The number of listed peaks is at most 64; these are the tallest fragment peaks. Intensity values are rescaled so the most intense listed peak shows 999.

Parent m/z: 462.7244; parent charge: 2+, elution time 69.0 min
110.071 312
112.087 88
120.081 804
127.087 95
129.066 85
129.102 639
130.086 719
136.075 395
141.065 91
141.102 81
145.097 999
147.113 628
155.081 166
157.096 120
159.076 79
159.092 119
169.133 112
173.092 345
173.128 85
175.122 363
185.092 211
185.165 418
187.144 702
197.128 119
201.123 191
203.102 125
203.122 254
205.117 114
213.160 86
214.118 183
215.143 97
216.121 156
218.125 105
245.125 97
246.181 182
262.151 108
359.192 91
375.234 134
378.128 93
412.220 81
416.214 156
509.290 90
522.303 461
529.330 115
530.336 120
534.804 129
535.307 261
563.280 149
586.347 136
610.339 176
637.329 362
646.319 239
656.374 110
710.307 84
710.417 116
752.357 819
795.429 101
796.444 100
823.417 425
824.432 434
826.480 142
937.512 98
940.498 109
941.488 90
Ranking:
- TADDFLSR [0.99]
Modified residues: none
Chemical formula: C39H61N11O15
Calculated mass: 923.4349 Da
Precursor mass error: -0.7 ppm
Share of listed intensity explained: 30%
Cleavages seen: 5 of 7
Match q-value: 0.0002
Observed mass: 923.434 Da
Order taken from the database: T1-A2, S7-R8
Identified fragments: 112.087 is R-NH3 immonium; 120.081 is F immonium; 145.097 is a2; 155.081 is b2-H2O; 173.092 is b2; 245.125 is y2-NH3; 262.151 is y2; 375.234 is y3; 378.128 is int. DDF; 522.303 is y4; 637.329 is y5; 752.357 is y6

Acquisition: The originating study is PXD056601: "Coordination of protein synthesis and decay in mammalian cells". The sample originates from Mus musculus. The protein sample was treated with trypsin for digestion. Fragmentation: HCD; instrument: Orbitrap Exploris 480.